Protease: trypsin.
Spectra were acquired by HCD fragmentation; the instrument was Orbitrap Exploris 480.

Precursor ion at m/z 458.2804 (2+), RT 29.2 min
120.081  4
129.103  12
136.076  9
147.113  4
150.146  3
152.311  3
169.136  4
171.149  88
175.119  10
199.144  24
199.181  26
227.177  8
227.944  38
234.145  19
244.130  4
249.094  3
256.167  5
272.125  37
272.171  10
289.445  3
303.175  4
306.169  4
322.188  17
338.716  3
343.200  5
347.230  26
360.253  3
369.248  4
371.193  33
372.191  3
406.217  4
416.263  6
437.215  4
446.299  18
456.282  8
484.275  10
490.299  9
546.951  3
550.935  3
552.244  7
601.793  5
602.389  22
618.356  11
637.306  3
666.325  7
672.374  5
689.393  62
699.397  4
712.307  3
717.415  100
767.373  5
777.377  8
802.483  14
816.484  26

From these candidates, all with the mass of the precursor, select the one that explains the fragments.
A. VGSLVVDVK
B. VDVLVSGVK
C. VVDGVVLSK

Selected: C, VVDGVVLSK. Ion types: b and y; matched: 4 for A, 3 for B and 9 for C.

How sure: near certain, 99%
Peak labels:
- 129.103: y1-H2O
- 147.113: y1
- 171.149: a2
- 199.144: b2
- 234.145: y2
- 256.167: internal GVV
- 272.125: internal VDG
- 343.200: a4
- 347.230: y3
- 369.248: internal GVVL
- 371.193: b4
- 446.299: y4
- 602.389: y6
- 717.415: y7
- 816.484: y8